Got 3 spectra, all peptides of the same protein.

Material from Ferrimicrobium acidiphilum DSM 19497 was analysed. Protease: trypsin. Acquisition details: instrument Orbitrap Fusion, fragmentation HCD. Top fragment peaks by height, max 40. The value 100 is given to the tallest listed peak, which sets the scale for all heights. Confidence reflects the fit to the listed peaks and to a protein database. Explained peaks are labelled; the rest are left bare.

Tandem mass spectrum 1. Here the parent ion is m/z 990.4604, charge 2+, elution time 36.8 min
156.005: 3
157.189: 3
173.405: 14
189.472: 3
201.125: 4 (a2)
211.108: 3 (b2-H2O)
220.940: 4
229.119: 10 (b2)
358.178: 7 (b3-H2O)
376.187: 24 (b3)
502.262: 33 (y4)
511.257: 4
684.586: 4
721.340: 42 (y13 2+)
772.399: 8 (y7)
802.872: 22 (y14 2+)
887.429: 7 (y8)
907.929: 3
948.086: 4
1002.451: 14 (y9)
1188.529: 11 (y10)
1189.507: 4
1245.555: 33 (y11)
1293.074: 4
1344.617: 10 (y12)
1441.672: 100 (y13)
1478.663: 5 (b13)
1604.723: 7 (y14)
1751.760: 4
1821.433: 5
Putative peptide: EVFYPVGWDDNGVPTER [99%]

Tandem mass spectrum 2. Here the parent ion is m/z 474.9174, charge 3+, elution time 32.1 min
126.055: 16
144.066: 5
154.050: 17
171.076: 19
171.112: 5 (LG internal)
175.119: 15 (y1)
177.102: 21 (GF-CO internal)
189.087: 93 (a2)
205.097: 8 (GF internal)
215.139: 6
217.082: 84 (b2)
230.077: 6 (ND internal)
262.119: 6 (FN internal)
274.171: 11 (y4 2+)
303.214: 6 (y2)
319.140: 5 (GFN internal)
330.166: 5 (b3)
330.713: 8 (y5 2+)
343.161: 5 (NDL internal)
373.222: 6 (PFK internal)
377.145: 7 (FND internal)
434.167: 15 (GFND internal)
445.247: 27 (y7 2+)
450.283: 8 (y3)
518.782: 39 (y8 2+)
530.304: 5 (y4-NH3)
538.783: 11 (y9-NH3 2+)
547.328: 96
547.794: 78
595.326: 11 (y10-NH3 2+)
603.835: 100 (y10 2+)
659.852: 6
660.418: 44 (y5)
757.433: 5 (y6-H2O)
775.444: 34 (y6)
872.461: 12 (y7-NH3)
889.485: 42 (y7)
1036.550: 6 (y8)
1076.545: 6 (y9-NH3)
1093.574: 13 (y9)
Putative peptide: SELGFNDLPFKR [99%]

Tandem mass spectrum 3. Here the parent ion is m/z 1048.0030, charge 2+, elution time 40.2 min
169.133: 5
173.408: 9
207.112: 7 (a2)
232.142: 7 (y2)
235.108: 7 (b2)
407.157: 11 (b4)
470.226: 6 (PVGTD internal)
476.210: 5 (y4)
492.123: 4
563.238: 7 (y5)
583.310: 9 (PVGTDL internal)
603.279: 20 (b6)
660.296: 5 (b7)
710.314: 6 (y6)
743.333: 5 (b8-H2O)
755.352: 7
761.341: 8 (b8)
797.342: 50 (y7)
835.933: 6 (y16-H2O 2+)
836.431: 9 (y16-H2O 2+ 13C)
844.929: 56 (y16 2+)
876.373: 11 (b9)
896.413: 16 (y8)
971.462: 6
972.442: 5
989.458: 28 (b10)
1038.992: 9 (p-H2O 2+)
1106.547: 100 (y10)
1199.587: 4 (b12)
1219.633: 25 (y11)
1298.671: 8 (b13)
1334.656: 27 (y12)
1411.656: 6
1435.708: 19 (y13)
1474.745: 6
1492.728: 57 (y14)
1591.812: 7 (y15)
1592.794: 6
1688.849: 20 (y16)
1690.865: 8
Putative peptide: AYGDPVGTDLPLVSFSEDGR [99%]

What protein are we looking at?
Valine--tRNA ligase (valS, A0A0D8FVX9).

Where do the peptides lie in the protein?
EVFYPVGWDDNGVPTER (76-92), SELGFNDLPFKR (553-564), AYGDPVGTDLPLVSFSEDGR (707-726).

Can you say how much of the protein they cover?
The protein has 873 residues and they cover 49 of them (6%).